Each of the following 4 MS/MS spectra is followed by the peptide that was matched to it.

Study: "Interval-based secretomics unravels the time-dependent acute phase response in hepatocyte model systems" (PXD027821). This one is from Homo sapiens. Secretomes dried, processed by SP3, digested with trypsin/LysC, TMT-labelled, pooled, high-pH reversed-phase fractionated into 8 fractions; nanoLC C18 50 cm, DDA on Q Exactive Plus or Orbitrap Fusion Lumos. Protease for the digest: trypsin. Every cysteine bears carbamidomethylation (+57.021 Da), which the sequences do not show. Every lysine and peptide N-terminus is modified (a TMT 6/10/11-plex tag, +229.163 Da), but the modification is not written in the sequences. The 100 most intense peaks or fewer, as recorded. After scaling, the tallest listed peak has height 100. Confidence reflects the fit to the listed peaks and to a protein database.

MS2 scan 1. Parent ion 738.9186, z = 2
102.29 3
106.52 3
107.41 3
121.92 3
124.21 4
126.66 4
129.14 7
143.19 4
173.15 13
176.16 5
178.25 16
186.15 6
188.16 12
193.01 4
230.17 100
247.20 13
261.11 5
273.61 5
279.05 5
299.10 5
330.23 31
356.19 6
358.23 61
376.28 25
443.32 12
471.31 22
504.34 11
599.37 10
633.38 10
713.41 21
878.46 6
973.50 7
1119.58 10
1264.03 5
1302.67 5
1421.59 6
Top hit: QIQNMEQK [secure]
Formula: C57[13C]8H111N15[15N]2O19S; Calculated monoisotopic mass: 1475.8172 Da; Precursor mass error: +3.7 ppm; Protein's organism: Homo sapiens; Order not fixed by the main ion series: none
Ion assignments: tag reporter (129.14), tag ion (230.17), a1 (330.23), internal IQN (356.19), b1 (358.23), y1 (376.28), a2 (443.32), b2 (471.31), y2 (504.34), b3 (599.37), y3 (633.38), b4 (713.41), y5 (878.46), b6 (973.50)

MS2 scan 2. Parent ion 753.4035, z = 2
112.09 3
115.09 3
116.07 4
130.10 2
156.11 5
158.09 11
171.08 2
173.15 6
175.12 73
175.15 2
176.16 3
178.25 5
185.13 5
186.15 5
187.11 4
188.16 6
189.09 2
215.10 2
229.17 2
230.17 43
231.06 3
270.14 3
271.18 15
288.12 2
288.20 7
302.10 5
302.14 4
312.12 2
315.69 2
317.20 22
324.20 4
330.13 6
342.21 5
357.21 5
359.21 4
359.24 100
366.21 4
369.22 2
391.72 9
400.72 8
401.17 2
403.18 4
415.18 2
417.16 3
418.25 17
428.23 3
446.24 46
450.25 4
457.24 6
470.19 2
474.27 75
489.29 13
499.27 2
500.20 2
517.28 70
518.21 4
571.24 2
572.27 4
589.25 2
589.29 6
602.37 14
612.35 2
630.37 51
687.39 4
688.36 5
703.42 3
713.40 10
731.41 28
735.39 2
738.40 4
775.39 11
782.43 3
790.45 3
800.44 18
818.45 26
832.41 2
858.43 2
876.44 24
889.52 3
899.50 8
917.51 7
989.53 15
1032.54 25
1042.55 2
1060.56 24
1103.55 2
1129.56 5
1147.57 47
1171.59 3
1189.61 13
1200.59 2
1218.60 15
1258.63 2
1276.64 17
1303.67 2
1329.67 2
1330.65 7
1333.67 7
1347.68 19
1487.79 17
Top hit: SEAITSVDDAIR [secure]
Formula: C60[13C]4H109N16[15N]O24; Calculated monoisotopic mass: 1504.7936 Da; Precursor mass error: -0.8 ppm; Protein's organism: Homo sapiens; Order not fixed by the main ion series: none
Ion assignments: Imm-R-NH3 (112.09), y1-NH3 (158.09), internal TS-H2O (171.08), y1 (175.12), internal AI (185.13), internal SV (187.11), internal TS (189.09), internal VD (215.10), tag ion (230.17), internal DD (231.06), y2-NH3 (271.18), y2 (288.20), internal DDA (302.10), internal SVD (302.14), b1 (317.20), internal VDD (330.13), y3-NH3 (342.21), y3 (359.24), internal VDDA (401.17), internal TSVD (403.18), internal DDAI (415.18), internal SVDD (417.16), a2 (418.25), b2-H2O (428.23), b2 (446.24), y4-NH3 (457.24), y4 (474.27), a3 (489.29), b3-H2O (499.27), b3 (517.28), y5-NH3 (572.27), y5 (589.29), a4 (602.37), b4-H2O (612.35), b4 (630.37), y6 (688.36), a5 (703.42), b5-H2O (713.40), b5 (731.41), y7 (775.39), a6 (790.45), b6-H2O (800.44), b6 (818.45), y8-H2O (858.43), y8 (876.44), a7 (889.52), b7-H2O (899.50), b7 (917.51), y9 (989.53), b8 (1032.54), y10-H2O (1042.55), y10 (1060.56), b9-H2O (1129.56), b9 (1147.57), y11-H2O (1171.59), y11 (1189.61), b10-H2O (1200.59), b10 (1218.60)

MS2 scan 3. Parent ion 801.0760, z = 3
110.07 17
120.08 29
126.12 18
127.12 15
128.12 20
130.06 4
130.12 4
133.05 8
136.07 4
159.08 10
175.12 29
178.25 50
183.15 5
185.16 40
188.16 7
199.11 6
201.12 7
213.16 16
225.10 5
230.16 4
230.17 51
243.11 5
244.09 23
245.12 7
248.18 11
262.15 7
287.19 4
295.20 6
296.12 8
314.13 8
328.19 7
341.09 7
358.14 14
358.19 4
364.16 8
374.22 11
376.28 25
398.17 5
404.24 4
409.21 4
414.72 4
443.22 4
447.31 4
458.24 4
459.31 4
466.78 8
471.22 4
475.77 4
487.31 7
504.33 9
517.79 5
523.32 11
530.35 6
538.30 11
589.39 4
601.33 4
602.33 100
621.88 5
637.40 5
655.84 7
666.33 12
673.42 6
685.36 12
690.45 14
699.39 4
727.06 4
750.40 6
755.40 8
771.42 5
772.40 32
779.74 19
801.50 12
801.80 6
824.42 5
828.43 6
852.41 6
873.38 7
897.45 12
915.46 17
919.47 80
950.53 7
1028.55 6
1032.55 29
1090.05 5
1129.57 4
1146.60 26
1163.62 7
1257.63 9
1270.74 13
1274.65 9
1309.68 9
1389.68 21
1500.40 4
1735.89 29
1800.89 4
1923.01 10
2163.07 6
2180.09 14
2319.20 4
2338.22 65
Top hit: GSLDPESIFEM[+15.9949]METGKR [secure]
Formula: C97[13C]8H171N23[15N]2O34S2; Calculated monoisotopic mass: 2400.2071 Da; Precursor mass error: -0.4 ppm; Protein's organism: Homo sapiens; Order not fixed by the main ion series: F9-M11, M12-E13, G15-K16
Ion assignments: Imm-F (120.08), tag reporter (126.12), tag reporter (127.12), tag reporter (128.12), y1 (175.12), tag ion (230.17), b1 (287.19), y3++ (295.20), internal PES-H2O (296.12), internal PES (314.13), b2 (374.22), a3 (459.31), y6++ (475.77), b3 (487.31), b4 (602.33), y4-NH3 (673.42), y4 (690.45), b5 (699.39), parent-CH4SO+++ (779.74), b6 (828.43), b7-H2O (897.45), b7 (915.46), y6 (950.53), b8 (1028.55), y9-CH4SO (1309.68), y13-CH4SO (1735.89)

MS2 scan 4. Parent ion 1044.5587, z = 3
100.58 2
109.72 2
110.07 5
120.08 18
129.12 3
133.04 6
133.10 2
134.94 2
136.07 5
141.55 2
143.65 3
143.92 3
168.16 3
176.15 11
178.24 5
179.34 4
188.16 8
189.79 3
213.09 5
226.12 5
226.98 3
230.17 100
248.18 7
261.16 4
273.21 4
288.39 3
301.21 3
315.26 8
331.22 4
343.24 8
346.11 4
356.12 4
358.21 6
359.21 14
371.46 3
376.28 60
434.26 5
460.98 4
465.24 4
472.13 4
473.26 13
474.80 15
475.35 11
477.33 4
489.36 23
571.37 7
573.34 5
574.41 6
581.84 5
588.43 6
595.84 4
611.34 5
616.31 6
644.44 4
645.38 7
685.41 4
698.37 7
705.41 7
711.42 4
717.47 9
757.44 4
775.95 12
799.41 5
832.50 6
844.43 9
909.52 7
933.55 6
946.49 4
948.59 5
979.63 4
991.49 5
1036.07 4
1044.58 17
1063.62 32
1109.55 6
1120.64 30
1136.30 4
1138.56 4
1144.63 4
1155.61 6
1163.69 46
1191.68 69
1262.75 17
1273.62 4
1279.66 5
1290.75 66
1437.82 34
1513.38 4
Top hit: VKFDDGAVFLAACSSGDTDEVLK [secure]
Formula: C130[13C]12H226N29[15N]3O44S; Calculated monoisotopic mass: 3130.6465 Da; Precursor mass error: +2.5 ppm; Protein's organism: Homo sapiens; Order not fixed by the main ion series: V1-D4, A11-C13, S14-D17
Ion assignments: tag ion (230.17), internal FL (261.16), y1 (376.28), b4++ (474.80), y2 (489.36), y3 (588.43), y4 (717.47), b10++ (775.95), y5 (832.50), y6 (933.55), b4 (948.59), b5 (1063.62), b6 (1120.64), a7 (1163.69), b7 (1191.68), a8 (1262.75), y10 (1279.66), b8 (1290.75), b9 (1437.82)